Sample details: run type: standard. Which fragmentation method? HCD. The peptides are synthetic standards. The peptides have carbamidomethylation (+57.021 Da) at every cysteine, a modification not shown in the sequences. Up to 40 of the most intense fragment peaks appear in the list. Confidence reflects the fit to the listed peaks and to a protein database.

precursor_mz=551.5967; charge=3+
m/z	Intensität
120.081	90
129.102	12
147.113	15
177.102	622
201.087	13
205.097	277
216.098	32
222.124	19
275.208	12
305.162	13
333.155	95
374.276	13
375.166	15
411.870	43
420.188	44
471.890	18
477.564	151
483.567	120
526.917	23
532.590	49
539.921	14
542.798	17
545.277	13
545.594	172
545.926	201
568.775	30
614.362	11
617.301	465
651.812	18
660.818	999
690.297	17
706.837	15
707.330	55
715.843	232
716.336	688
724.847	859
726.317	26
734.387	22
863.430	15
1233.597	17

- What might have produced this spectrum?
  GFQSPCLECAEVKK
Est. probability: 99%
Other possibilities: none found

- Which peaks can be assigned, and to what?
  y1 = 147.11, y2 = 275.21, y3 = 374.28, y6 = 734.39, y7 = 863.43, y9(2+) = 568.78, y10 = 1233.60, y10(2+) = 617.30, y11(2+) = 660.82, y12(2+) = 724.85, y12(3+) = 483.57, y13(3+) = 532.59, b2 = 205.10, b3 = 333.16, b4 = 420.19, y1-H2O = 129.10, y11-H2O(2+) = 651.81, y12-H2O(2+) = 715.84, y12-NH3(2+) = 716.34, a2 = 177.10, a3 = 305.16, prec-H2O(3+) = 545.59, prec-NH3(3+) = 545.93, int. AE = 201.09, int. QS = 216.10, F immonium = 120.08